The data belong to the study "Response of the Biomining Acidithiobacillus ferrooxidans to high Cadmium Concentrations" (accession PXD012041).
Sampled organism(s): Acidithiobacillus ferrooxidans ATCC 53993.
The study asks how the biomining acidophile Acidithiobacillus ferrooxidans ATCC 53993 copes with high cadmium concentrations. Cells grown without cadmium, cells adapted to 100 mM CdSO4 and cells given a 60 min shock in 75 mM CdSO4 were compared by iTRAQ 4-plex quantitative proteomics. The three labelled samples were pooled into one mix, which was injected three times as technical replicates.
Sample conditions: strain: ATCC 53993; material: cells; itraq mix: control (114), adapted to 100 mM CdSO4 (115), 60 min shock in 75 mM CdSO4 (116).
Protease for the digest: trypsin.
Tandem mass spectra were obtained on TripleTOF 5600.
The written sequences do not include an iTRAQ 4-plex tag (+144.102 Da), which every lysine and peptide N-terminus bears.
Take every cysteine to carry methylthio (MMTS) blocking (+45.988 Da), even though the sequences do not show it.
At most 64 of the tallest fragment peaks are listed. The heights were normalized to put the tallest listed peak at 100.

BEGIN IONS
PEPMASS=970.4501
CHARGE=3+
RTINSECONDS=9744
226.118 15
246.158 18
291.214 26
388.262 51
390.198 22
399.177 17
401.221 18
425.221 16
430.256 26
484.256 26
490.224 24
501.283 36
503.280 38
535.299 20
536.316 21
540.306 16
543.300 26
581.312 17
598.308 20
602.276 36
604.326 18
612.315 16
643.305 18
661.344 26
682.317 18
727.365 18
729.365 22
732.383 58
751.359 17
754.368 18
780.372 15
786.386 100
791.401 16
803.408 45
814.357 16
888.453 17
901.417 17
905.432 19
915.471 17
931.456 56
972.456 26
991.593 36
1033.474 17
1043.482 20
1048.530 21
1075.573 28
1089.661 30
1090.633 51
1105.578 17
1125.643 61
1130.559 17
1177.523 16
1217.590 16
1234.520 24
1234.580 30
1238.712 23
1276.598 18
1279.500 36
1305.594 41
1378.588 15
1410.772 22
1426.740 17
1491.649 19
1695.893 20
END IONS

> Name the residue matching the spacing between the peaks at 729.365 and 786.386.
They sit 57.021 apart, and that matches glycine (G) (residue mass 57.021).

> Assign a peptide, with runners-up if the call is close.
NMITGAAQMDGAILVCSAADGPMPQTR - near certain

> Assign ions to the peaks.
501.283 y4
729.365 y6
786.386 y7
901.417 y8
972.456 y9
1043.482 y10
1279.500 y12
1378.588 y13
1491.649 y14
390.198 b2
503.280 b3
604.326 b4
661.344 b5
732.383 b6
803.408 b7
1177.523 b10
1234.580 b11
1305.594 b12
484.256 y4-NH3

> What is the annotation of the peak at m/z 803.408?
The peak at m/z 803.408 belongs to b7, i.e. the first 7 residues (NMITGAA), charge 1+.

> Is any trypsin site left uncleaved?
Count: 0.

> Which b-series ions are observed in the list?
b2, b3, b4, b5, b6, b7, b10, b11 and b12.

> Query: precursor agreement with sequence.
The mass error is -7.2 ppm, as the calculated m/z is 970.4571.